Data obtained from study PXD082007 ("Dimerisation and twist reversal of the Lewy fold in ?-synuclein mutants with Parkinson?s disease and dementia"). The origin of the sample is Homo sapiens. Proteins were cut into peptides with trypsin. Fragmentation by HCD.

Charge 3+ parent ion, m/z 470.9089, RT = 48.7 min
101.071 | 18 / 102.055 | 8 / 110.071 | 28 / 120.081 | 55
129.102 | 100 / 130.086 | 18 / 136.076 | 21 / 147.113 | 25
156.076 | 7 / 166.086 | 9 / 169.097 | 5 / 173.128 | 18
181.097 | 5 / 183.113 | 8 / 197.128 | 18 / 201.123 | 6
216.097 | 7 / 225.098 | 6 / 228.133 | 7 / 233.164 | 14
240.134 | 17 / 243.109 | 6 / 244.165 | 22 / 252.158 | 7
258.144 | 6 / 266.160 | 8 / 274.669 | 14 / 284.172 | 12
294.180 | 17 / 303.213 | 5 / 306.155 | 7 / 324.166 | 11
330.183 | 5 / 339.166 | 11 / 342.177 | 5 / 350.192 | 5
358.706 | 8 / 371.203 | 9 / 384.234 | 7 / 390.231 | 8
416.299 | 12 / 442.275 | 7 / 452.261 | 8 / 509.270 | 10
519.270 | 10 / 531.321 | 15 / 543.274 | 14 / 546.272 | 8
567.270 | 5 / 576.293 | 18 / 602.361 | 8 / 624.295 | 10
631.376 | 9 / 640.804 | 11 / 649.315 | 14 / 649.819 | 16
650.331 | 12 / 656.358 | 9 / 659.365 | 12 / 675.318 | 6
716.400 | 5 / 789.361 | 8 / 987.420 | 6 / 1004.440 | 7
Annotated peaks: 166.086 (y1+ +F), 294.180 (y2+ +K), 509.270 (y4+ +SQ), 624.295 (y5+ +D), 649.315 (y10++), 228.133 (b2+ +LN), 384.234 (b3+ +R), 659.365 (b5+ +FQ), 330.183 (b5++), 640.804 (y10-NH3++), 546.272 (int. NRFQ), 101.071 (immonium Q), 120.081 (immonium F), 649.819 (y10++ M+1)
Best candidate: LNRFQQDSQKF (99%)
Chemical formula: C62H95N19O19 | Share of listed intensity explained: 25% | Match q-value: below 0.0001 | From protein: Arf-GAP with coiled-coil, ANK repeat and PH domain-containing protein 2 (ACAP2, Q15057) | Position in protein: 768-778 | Species: Homo sapiens | Order not shown by the fragments: F4-Q5, S8-Q9